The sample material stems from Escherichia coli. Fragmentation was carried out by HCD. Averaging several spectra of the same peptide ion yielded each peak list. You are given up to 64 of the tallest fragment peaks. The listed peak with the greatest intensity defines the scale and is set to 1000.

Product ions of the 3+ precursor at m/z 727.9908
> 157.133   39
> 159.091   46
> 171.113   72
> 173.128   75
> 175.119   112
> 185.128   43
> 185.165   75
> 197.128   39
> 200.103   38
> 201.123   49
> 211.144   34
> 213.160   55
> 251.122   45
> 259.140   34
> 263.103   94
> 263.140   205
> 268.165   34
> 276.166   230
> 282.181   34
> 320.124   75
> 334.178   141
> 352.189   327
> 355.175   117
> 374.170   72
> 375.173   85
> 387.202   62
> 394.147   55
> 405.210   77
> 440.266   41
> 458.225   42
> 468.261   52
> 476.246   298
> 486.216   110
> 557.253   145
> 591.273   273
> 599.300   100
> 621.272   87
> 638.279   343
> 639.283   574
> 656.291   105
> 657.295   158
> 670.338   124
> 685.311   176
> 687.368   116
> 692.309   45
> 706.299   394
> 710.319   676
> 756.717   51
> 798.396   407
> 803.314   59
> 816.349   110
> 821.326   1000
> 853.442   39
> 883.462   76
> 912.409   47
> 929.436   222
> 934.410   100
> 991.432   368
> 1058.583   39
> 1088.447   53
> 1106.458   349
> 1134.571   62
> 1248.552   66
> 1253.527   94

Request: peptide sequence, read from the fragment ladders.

The precursor sits at m/z 727.9908 with charge 3+, so the neutral mass is 2180.951 Da.

y series read C-terminus first; origin at water plus a proton (19.018):
y1 175.119: +156.101 = R
y2 276.166: +101.047 = T
y3 405.210: +129.044 = E
y4 476.246: +71.036 = A
y5 591.273: +115.027 = D
y6 706.299: +115.026 = D
y7 821.326: +115.027 = D
y8 934.410: +113.084 = L/I
y9 991.432: +57.022 = G
y10 1106.458: +115.026 = D
y11 1253.527: +147.069 = F
Step from the last y ion to MH+: 928.43 = a stretch that the mass alone does not identify

b series, reading in from the N-terminus, initial value a proton (1.007):
b2 211.144: +210.137 = a mass that would fit L/I + P
b3 282.181: +71.037 = A
b4 468.261: +186.080 = W
b5 599.300: +131.039 = M
b6 670.338: +71.038 = A
b7 798.396: +128.058 = Q
b8 929.436: +131.040 = M
b? 1248.552: +319.116 = a stretch that the mass alone does not identify

Result: {210.137}AWMAQMFDGLDDDAETR, incomplete where a mass is shown. Read L as L or I.

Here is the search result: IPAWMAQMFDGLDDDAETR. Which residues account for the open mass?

IP accounts for the 210.137 gap (calc. 210.137).
Peptide mass: 2180.951 Da (calculated).

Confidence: secure
Fragment matches:
ion	m/z
y7	821.326
b7	798.396
y6	706.299
y9	991.432
y10	1106.458
y4	476.246
y5	591.273
y2	276.166
b8	929.436
internal PAWMAQ	685.311
internal PAWMA	557.253
b6	670.338
internal PAW	355.175
y1	175.119
internal PAWM	486.216
y8	934.410
b5	599.300
y11	1253.527
internal FD	263.103
y3	405.210
internal FDG	320.124
internal GL	171.113
b11	1248.552
y3-H2O	387.202
y7-H2O	803.314
internal MFD	394.147
y10-H2O	1088.447
b4	468.261
b8-NH3	912.409
imm W	159.091
a4	440.266
internal AQ	200.103
b2	211.144
y2-NH3	259.140
b3	282.181